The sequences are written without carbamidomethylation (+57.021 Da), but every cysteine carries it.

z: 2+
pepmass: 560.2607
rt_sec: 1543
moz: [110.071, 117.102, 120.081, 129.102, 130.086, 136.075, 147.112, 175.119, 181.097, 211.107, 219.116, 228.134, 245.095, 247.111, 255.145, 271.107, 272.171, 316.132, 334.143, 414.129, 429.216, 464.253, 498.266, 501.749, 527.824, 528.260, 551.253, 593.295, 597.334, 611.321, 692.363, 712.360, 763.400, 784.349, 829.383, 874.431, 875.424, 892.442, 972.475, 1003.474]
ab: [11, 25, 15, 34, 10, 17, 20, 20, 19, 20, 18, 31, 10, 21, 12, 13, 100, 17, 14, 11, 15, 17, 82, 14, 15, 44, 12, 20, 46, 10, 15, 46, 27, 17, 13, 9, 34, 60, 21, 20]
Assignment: M(ox)PYDVPEPR, 99%
Chemical formula: C49H74N12O16S
Bonds covered: 7 of 8
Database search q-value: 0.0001
Source protein: Titin (TTN, Q8WZ42)
Location: 32897-32905
Protein's organism: Homo sapiens
Measured neutral mass: 1118.507 Da
Annotation: 175.12 -> y1 | 272.17 -> y2 | 498.27 -> y4 | 597.33 -> y5 | 712.36 -> y6 | 875.42 -> y7 | 972.48 -> y8 | 245.10 -> b2 | 255.15 -> y2-NH3 | 181.10 -> b2-CH4SO | 784.35 -> b7-CH4SO | 528.26 -> precursor-CH4SO++ | 551.25 -> precursor-H2O++ | 136.08 -> Y immonium
Probable co-eluting peptide: VQEAVESMVK, 2+, precursor 560.29. Ions: 147.11 -> y1 | 228.13 -> b2 | 464.25 -> y4 | 593.30 -> y5 | 692.36 -> y6 | 763.40 -> y7 | 892.44 -> y8

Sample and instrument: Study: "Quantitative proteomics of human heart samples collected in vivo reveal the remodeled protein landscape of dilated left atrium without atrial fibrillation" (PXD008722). Sample from Homo sapiens. Recorded for this sample: material: right atrium biopsy; clinical group: mitral valve regurgitation; fraction: 2. Peptides were generated by digestion with trypsin. Setup: Q Exactive, HCD.